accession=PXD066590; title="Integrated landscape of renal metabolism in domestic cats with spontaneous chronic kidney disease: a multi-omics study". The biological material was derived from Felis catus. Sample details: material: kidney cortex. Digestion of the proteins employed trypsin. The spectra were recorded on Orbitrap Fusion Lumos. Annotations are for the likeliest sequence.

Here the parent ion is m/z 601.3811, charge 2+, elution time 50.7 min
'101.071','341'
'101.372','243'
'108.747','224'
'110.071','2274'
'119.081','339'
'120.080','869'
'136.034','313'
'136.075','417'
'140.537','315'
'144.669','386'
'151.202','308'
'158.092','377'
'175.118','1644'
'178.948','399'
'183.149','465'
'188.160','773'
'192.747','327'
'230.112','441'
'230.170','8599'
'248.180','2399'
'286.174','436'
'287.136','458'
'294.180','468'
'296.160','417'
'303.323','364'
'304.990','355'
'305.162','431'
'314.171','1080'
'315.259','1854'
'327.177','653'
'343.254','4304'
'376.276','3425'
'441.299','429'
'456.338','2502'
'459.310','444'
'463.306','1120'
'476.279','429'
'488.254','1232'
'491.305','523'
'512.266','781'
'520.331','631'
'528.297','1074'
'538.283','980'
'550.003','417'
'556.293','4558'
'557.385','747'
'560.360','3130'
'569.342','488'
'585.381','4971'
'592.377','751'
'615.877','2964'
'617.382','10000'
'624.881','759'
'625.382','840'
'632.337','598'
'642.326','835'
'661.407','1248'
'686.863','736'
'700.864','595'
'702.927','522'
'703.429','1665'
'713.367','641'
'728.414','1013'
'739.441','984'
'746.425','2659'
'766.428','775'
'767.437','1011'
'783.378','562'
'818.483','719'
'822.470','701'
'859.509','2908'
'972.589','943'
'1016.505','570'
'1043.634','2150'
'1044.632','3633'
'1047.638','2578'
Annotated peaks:
tag ion	230.170
a(1)	315.259
b(1)	343.254
y(1)	376.276
b(2)	456.338
y(2)	463.306
y(3)	520.331
a(3)	557.385
b(3)	585.381
prec-18(2+)	592.377
y(4)	617.382
y(5)-18	728.414
y(5)	746.425
y(6)	859.509
Plausible peptides:
#1 (tmt)-LIEPGSK(tmt)	99%
Modified residues: a TMT 6/10/11-plex tag on the N-terminus and a TMT 6/10/11-plex tag on K7 | Molecular formula: C49[13C]8H98N10[15N]2O15 | Theoretical neutral mass: 1200.7484 Da | Matched intensity: 44% | Backbone bonds with an ion: 6 of 6 | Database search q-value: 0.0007 | From protein: PH domain-containing protein (SWAP70, A0ABI7Y772) | Protein positions: 547-553 | Observed mass: 1200.748 Da